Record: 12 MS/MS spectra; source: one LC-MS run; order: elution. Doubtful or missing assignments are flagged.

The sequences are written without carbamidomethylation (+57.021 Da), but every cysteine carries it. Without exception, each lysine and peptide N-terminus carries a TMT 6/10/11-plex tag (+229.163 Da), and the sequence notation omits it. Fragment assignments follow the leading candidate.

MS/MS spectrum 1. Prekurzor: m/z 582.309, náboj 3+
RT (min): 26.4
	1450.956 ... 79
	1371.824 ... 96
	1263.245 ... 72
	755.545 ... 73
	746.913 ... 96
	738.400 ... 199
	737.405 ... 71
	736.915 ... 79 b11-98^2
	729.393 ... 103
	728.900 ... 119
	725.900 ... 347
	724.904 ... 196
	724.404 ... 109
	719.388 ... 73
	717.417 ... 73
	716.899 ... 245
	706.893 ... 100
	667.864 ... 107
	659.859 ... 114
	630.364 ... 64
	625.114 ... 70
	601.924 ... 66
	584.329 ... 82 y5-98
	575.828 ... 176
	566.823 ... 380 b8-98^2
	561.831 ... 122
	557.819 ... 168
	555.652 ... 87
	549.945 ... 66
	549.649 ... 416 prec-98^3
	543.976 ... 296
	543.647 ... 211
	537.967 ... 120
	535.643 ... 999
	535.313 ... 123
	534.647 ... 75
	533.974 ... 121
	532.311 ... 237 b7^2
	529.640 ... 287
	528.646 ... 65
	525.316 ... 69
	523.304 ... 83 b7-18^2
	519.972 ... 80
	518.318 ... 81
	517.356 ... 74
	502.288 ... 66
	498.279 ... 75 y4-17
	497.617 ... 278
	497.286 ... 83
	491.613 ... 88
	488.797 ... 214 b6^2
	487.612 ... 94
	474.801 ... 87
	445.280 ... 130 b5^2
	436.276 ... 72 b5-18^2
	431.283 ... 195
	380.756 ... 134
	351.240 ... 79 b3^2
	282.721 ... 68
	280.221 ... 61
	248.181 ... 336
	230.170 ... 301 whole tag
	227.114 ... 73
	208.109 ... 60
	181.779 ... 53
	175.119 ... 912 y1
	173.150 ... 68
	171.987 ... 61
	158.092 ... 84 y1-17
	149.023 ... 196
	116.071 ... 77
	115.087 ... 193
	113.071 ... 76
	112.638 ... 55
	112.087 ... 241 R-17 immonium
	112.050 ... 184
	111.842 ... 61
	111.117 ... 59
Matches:
- KGGSTSSS[Phospho]PSRR	fairly confident
- KGGSTSSSPS[Phospho]RR	doubtful
Calculated monoisotopic mass: 1743.9035 Da
Neutral mass: 1743.905 Da

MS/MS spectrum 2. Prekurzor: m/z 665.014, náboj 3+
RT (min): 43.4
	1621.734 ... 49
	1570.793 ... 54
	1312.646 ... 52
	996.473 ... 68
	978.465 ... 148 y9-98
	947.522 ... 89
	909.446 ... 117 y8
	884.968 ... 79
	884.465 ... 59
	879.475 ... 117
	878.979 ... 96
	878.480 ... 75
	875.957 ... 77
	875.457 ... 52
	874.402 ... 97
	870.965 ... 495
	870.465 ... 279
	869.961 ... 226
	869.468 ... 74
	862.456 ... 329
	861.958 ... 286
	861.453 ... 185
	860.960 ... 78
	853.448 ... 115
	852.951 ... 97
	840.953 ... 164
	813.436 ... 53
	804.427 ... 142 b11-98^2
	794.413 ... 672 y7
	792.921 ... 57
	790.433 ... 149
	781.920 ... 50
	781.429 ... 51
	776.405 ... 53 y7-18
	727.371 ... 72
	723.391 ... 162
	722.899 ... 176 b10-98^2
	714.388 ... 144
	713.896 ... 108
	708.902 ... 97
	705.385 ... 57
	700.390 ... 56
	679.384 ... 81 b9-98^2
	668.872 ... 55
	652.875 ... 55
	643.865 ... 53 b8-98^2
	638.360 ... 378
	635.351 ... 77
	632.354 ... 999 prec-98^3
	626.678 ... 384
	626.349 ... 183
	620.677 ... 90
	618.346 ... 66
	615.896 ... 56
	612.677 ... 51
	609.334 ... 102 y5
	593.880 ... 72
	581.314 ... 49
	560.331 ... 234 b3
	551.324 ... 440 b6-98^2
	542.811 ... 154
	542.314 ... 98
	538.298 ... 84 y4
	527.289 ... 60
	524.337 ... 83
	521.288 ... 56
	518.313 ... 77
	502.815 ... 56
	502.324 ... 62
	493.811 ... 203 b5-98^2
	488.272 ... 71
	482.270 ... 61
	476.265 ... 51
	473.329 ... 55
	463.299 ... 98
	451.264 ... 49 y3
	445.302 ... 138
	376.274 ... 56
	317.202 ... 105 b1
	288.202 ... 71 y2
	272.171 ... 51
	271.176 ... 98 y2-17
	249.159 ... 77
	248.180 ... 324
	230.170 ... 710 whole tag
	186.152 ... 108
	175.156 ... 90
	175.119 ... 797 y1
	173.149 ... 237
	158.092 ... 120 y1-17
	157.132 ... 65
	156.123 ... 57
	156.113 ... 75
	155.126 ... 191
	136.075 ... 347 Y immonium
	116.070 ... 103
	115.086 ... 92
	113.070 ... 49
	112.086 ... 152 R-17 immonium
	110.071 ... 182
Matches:
- SSRKS[Phospho]DANASYLR	leaning
- SS[Phospho]RKSDANASYLR	doubtful
Neutral mass: 1992.020 Da

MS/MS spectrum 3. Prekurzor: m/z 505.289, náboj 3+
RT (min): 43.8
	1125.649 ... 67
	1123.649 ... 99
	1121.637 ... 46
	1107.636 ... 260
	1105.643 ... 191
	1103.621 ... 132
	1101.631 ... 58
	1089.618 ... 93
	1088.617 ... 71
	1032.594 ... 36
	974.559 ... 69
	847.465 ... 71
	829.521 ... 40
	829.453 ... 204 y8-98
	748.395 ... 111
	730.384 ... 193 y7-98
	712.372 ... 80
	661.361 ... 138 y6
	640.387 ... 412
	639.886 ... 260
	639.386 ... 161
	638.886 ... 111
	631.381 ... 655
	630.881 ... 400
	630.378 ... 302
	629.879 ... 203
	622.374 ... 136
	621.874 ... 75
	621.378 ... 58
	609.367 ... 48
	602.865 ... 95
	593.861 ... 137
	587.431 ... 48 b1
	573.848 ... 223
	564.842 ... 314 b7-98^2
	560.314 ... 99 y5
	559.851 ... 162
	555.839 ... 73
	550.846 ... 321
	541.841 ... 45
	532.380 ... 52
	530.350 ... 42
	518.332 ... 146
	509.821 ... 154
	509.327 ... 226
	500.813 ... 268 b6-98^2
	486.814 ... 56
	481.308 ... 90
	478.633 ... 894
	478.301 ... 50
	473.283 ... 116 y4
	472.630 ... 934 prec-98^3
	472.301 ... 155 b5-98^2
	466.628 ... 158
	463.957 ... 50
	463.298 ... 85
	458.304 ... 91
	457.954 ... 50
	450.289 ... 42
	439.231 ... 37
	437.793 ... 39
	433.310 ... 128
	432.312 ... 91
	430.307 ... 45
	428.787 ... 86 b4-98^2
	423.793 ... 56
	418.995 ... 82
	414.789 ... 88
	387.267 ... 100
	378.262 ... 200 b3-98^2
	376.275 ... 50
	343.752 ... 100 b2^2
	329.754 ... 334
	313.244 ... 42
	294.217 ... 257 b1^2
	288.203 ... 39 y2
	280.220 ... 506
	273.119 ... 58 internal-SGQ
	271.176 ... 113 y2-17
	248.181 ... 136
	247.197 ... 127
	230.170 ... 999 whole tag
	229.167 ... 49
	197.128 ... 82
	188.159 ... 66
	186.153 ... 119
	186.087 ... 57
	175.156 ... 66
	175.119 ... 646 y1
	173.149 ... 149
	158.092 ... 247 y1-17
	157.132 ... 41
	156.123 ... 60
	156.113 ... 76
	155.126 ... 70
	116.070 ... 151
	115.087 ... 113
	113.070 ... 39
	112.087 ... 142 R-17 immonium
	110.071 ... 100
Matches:
- KVS[Phospho]TSGQIR	fairly confident
Calculated monoisotopic mass: 1512.8431 Da
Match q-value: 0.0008
Neutral mass: 1512.845 Da

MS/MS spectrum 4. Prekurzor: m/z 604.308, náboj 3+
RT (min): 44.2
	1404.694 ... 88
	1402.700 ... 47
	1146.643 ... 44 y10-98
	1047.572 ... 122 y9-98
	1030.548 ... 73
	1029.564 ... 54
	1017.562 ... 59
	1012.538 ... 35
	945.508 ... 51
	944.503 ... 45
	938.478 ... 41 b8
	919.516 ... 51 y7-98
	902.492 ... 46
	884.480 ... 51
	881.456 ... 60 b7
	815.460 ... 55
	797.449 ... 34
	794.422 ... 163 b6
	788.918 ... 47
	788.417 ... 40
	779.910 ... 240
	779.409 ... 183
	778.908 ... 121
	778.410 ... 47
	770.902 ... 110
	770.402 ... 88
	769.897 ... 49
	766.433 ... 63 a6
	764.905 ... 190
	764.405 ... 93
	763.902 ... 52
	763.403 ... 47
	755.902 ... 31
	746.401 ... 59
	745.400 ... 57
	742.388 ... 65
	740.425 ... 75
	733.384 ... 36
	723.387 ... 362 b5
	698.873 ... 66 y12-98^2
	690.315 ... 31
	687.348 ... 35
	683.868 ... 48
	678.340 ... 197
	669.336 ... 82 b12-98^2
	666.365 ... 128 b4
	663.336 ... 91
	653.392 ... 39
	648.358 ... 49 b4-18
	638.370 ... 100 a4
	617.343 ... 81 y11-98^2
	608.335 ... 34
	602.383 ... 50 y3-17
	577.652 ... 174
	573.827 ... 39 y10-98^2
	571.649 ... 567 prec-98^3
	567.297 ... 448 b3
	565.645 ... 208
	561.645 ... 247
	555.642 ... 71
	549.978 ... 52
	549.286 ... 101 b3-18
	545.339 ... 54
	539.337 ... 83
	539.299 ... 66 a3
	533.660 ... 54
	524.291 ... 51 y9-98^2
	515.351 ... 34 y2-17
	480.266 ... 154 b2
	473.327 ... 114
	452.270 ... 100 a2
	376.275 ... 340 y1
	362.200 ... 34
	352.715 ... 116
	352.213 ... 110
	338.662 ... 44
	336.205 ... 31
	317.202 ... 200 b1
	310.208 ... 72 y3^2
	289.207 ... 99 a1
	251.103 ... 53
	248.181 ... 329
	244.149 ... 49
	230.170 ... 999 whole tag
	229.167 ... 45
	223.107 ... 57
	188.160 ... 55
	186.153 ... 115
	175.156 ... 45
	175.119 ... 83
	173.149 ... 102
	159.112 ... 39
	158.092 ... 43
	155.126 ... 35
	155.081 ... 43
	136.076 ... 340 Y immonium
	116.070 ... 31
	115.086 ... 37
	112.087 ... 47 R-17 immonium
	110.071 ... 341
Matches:
- SYSVGASGSS[Phospho]SRK	tentative
- SYSVGASGS[Phospho]SSRK	doubtful
Neutral mass: 1809.902 Da

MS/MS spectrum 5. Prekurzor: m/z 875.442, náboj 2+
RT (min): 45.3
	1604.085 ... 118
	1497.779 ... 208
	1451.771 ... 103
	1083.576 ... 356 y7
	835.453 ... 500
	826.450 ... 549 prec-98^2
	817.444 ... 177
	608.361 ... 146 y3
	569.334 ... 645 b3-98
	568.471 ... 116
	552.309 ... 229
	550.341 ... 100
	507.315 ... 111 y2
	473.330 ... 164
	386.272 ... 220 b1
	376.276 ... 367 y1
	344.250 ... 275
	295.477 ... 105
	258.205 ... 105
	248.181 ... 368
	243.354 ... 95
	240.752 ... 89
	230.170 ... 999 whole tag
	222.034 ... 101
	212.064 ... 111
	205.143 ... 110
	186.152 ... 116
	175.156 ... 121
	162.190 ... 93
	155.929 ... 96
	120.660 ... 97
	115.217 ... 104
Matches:
- RNS[Phospho]PYSQTMK	confident
Calculated monoisotopic mass: 1748.8687 Da
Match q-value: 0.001
Neutral mass: 1748.869 Da

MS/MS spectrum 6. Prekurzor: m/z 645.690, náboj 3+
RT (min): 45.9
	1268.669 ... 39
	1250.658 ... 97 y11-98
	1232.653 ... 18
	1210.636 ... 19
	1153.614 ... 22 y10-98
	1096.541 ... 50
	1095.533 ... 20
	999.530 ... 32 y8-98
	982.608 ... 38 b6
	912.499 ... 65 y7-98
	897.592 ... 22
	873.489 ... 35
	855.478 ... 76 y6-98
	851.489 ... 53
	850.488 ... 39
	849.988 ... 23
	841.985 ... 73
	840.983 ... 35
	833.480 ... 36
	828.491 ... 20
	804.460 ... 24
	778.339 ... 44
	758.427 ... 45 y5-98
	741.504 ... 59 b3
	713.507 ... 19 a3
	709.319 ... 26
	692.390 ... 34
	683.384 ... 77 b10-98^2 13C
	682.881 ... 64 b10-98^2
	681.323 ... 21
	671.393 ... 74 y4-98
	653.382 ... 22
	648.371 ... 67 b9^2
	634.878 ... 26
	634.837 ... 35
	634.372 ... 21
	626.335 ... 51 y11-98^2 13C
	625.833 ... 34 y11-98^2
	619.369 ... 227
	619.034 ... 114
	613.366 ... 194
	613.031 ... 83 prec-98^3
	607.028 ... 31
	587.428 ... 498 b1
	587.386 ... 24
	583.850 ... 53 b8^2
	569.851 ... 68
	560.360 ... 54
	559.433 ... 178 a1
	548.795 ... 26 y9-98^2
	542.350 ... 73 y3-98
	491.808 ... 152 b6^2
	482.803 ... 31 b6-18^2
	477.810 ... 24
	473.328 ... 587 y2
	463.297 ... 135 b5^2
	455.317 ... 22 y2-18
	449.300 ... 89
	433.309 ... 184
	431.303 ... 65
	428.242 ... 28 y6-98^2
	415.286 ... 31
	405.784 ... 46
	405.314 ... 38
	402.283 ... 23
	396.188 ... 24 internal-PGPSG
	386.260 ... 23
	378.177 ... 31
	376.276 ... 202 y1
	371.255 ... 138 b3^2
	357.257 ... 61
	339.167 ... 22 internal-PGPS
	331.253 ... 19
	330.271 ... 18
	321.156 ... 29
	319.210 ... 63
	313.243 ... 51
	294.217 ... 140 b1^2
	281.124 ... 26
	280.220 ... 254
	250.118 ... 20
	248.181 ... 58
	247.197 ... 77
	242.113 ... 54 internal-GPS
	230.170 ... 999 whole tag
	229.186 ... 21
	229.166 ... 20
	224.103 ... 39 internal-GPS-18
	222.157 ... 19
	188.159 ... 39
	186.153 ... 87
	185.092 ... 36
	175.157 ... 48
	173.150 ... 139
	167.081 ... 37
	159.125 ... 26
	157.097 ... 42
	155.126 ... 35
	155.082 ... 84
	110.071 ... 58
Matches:
- KPGPSGPSES[Phospho]PK	confident
Calculated monoisotopic mass: 1934.0483 Da
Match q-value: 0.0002
Neutral mass: 1934.048 Da

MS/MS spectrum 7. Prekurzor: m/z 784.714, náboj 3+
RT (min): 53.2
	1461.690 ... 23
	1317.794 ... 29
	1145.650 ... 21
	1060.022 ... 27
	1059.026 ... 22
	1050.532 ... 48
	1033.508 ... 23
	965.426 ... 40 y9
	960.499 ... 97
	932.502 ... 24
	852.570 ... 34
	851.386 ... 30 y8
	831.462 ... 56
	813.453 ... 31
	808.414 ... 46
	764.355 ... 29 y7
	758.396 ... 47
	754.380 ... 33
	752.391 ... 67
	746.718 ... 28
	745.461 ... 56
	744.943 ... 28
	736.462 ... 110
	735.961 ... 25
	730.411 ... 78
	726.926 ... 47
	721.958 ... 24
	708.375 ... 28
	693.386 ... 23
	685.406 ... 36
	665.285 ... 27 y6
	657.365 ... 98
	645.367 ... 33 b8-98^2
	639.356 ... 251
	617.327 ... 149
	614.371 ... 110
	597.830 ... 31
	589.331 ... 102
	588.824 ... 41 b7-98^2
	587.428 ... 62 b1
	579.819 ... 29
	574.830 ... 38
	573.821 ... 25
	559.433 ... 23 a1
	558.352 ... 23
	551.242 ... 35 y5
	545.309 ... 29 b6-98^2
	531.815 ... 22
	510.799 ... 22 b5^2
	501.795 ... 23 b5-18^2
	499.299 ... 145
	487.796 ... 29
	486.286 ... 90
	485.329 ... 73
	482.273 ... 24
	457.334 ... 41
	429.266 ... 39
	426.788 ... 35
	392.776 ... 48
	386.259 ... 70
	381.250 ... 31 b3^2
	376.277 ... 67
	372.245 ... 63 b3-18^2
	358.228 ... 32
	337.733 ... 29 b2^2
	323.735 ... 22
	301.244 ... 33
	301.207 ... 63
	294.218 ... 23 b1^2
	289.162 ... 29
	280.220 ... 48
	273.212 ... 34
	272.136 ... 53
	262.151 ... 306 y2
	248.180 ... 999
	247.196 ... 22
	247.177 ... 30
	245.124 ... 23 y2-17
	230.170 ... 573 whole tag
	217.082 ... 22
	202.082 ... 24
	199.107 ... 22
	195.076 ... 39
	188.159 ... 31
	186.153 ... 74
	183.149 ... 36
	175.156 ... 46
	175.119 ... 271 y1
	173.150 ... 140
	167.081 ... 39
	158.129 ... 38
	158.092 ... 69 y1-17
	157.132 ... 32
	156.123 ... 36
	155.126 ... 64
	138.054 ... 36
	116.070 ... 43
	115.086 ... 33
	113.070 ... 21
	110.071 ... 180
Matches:
- KSSVCS[Phospho]SLNSVNSSDSR	tentative
- KSS[Phospho]VCSSLNSVNSSDSR	doubtful
- KSSVCSS[Phospho]LNSVNSSDSR	doubtful
Neutral mass: 2351.120 Da

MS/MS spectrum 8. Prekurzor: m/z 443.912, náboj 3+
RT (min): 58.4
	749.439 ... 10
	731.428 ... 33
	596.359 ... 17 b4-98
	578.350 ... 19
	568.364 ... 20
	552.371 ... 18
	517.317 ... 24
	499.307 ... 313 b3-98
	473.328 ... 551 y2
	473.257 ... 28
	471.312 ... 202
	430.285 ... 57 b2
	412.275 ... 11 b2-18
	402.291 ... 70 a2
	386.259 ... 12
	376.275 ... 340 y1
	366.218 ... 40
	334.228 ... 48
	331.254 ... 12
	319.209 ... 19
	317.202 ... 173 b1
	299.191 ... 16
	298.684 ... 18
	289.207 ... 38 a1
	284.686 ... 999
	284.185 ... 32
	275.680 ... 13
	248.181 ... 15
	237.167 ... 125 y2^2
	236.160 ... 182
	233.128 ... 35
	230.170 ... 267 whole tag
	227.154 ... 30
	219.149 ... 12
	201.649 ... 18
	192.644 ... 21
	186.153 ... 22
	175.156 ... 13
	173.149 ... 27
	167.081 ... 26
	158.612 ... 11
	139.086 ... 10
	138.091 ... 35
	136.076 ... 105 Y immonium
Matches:
- SIS[Phospho]PYPK	leaning
- SISPY[Phospho]PK	doubtful
Neutral mass: 1328.714 Da

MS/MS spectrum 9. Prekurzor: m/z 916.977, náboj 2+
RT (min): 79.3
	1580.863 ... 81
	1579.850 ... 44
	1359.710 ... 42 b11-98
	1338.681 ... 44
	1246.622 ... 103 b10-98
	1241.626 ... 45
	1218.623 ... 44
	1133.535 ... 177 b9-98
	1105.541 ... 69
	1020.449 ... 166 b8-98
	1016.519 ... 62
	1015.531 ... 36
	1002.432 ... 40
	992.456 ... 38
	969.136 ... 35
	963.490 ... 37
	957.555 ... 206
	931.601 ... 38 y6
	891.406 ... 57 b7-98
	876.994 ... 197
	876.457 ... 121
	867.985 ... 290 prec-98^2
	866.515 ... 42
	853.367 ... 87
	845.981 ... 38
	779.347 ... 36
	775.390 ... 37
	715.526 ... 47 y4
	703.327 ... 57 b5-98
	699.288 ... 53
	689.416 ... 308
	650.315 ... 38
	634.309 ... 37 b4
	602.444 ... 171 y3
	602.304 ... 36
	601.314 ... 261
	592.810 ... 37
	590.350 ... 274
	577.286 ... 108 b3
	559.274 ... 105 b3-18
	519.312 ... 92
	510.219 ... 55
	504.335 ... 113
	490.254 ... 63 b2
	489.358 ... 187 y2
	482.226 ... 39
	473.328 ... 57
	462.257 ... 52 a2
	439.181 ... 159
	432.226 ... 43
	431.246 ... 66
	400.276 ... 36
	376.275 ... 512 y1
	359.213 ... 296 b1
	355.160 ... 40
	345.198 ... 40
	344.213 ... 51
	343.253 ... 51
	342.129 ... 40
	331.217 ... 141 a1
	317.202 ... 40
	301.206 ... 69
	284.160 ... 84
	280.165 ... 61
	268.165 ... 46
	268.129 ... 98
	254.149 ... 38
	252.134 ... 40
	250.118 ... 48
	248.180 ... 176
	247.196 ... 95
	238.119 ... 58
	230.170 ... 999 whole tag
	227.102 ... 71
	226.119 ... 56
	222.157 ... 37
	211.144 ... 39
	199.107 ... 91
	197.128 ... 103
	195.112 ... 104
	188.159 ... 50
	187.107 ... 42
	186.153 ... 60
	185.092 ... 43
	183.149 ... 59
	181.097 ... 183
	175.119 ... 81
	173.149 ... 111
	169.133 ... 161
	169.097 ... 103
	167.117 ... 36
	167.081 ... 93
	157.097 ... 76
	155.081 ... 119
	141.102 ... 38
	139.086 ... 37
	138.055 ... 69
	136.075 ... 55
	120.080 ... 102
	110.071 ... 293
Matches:
- EMSGS[Phospho]TSELLIK	leaning
- EMSGST[Phospho]SELLIK	doubtful
Neutral mass: 1831.939 Da

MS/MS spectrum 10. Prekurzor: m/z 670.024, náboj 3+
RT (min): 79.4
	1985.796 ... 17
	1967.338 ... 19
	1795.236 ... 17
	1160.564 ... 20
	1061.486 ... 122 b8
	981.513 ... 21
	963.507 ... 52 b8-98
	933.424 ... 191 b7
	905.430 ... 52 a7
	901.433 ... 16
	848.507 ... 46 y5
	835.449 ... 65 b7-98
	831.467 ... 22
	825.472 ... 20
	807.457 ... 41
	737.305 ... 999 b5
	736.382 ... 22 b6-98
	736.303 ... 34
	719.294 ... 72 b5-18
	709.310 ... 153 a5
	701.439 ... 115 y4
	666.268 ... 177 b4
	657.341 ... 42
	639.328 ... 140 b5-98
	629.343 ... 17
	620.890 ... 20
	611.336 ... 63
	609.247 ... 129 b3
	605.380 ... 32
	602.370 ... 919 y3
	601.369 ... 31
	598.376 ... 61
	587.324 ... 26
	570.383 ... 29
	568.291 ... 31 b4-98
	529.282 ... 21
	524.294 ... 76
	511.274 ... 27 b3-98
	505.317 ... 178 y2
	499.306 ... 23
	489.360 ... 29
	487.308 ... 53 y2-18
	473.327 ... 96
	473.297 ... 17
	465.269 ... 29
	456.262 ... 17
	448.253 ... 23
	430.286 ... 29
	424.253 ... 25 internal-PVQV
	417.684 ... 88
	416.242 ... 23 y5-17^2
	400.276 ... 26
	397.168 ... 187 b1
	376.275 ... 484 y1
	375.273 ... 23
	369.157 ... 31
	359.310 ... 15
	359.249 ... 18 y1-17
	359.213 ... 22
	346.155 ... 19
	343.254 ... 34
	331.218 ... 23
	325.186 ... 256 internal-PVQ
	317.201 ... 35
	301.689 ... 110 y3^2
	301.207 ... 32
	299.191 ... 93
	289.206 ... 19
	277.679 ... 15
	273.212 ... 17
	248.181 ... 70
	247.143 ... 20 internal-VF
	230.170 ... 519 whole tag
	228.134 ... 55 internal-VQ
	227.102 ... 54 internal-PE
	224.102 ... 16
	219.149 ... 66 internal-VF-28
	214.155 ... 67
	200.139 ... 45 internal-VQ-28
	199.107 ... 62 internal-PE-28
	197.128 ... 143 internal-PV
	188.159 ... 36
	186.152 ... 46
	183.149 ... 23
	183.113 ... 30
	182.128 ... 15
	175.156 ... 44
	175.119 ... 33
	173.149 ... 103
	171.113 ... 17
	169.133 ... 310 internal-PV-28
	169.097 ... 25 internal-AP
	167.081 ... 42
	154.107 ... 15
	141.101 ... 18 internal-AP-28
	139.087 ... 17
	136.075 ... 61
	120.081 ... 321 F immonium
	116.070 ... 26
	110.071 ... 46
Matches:
- S[Phospho]PDGAPVQVFVPEK	confident
Calculated monoisotopic mass: 2007.0484 Da
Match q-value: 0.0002
Neutral mass: 2007.050 Da

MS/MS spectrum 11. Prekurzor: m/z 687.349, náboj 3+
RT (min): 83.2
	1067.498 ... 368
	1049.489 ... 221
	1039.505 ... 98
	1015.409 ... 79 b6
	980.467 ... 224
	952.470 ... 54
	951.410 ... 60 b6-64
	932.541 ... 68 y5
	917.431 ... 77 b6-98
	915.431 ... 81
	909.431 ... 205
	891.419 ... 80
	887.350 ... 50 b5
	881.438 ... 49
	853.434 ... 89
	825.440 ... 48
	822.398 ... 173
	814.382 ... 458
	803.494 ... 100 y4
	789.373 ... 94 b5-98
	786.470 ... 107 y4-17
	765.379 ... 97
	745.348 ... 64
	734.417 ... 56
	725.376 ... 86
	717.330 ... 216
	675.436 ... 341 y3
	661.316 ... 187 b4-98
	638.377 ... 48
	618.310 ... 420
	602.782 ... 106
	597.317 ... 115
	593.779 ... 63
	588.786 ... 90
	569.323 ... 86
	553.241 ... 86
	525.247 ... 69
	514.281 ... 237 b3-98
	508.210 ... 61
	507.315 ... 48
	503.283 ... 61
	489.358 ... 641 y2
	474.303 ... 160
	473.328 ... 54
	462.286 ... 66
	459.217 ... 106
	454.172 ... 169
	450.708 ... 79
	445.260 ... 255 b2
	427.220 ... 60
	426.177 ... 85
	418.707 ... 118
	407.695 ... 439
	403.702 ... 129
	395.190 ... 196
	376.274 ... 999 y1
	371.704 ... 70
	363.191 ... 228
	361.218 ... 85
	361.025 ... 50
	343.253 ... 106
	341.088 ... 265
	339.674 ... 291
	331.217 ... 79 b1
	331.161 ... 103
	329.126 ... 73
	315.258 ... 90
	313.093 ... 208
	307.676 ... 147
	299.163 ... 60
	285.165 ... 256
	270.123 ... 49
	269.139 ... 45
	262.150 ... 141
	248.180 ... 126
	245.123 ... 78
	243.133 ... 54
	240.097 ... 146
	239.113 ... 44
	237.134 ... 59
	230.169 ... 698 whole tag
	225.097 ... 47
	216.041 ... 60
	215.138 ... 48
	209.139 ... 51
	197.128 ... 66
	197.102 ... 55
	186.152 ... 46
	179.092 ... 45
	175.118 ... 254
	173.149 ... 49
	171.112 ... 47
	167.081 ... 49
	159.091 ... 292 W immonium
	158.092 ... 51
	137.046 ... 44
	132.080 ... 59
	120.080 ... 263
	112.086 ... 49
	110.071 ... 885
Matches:
- TNS[Phospho]M[Oxidation]QQLEQWIK	confident
Calculated monoisotopic mass: 2059.0215 Da
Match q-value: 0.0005
Neutral mass: 2059.025 Da

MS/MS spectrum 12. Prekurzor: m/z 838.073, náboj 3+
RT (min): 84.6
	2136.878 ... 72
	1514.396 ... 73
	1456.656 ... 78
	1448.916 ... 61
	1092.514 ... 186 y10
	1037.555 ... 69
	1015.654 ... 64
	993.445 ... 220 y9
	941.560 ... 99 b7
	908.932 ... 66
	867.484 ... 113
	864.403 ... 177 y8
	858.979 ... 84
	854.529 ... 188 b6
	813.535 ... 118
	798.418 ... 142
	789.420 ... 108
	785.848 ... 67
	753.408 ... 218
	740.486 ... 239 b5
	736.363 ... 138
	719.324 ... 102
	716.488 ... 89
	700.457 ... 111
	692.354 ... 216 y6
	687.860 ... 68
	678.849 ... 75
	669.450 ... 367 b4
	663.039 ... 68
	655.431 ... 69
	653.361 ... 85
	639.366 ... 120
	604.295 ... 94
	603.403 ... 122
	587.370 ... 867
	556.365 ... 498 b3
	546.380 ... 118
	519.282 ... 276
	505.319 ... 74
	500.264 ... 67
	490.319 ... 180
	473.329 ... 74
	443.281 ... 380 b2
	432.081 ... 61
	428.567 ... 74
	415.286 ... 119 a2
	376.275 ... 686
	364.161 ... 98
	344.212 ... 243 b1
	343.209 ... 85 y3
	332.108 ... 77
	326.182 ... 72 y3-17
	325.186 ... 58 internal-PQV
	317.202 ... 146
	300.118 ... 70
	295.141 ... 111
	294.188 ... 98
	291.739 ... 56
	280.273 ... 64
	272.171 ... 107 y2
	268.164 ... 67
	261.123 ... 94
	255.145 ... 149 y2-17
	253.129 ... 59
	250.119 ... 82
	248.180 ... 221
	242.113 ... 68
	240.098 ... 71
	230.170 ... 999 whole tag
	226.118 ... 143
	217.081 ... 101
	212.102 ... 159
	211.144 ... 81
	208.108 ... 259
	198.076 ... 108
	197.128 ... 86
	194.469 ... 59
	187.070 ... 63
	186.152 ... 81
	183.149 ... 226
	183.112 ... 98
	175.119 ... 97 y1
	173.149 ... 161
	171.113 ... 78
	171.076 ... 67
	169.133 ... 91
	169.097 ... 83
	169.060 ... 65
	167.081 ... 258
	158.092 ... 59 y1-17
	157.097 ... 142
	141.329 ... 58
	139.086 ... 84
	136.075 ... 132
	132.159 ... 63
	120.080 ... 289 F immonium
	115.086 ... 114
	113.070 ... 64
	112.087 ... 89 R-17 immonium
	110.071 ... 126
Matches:
- NVLLANSSS[Phospho]PQVEGDFAMAPR	leaning
- NVLLANSS[Phospho]SPQVEGDFAMAPR	doubtful
Neutral mass: 2511.197 Da

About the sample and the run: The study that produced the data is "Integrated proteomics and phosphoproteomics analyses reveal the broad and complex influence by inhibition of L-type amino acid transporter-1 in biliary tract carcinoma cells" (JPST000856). The origin of the sample is Homo sapiens. Sample conditions: strain: HuCCT1; material: biliary tract cancer cells; extract: IMAC phosphopeptide enrichment. Proteins were digested with trypsin. Acquired on Q Exactive.